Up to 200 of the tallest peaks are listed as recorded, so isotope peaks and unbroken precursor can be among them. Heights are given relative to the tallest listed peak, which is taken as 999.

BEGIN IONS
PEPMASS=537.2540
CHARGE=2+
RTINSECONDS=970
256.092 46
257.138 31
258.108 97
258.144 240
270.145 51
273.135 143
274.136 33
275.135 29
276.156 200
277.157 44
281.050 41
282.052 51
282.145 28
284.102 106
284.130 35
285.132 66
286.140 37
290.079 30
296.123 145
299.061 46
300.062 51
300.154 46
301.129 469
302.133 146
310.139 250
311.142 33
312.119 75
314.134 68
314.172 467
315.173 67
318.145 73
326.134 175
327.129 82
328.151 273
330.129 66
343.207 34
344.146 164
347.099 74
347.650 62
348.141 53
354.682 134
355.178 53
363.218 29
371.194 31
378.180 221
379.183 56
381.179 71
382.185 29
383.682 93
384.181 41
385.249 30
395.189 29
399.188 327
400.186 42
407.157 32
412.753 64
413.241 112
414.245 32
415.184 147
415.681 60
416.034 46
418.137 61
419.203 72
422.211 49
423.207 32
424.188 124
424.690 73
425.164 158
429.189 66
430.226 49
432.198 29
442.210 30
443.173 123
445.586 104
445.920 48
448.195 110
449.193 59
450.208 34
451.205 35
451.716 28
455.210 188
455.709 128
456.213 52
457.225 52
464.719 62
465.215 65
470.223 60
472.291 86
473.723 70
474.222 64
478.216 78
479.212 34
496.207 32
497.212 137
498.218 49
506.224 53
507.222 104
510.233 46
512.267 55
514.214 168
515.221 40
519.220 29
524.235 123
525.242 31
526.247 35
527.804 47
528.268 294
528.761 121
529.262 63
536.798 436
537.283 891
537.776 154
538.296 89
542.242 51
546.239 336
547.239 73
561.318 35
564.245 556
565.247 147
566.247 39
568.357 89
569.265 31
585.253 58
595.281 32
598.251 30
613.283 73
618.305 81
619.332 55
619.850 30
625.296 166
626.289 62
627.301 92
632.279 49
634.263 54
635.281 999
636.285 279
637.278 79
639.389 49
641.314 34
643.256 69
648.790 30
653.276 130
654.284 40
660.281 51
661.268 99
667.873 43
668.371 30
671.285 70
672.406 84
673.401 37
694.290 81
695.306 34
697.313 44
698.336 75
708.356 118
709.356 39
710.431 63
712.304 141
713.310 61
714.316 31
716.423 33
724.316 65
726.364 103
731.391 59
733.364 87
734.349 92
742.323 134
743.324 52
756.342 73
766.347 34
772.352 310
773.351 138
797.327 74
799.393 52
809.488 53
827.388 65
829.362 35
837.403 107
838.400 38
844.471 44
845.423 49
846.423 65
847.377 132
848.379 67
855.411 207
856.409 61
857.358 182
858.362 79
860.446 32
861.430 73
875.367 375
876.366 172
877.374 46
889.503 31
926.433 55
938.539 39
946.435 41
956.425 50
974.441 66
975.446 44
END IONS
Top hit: AIEVDPTEAE
Conf.: 0.99
Error: +0.9 ppm | Share of listed intensity explained: 13% | Bond coverage: 6 of 9 | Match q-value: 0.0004 | Precursor neutral mass: 1072.493 Da | Order taken from the database: A1-E3, A9-E10
Peaks accounted for: 314.172 -> b3, 315.173 -> b3 iso1, 330.129 -> y3-H2O, 348.141 -> y3, 413.241 -> b4, 414.245 -> b4 iso1, 449.193 -> y4, 528.268 -> b5, 546.239 -> y5, 547.239 -> y5 iso1, 643.256 -> y6-H2O, 661.268 -> y6, 708.356 -> b7-H2O, 709.356 -> b7-H2O iso1, 726.364 -> b7, 742.323 -> y7-H2O, 743.324 -> y7-H2O iso1, 837.403 -> b8-H2O, 838.400 -> b8-H2O iso1, 855.411 -> b8, 856.409 -> b8 iso1

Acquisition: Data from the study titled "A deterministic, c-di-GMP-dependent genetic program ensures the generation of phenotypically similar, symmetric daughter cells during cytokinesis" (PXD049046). Biological source: Myxococcus xanthus. Sample conditions: material: cells; treatment: biotin 100 µM and cephalexin 35 µg/ml; time: 4 h; medium: 1% CTT liquid medium; extract: streptavidin enrichment of biotinylated proteins, on-bead tryptic digest. Digestion: trypsin. Spectra were acquired by HCD fragmentation; the instrument was Orbitrap Exploris 480.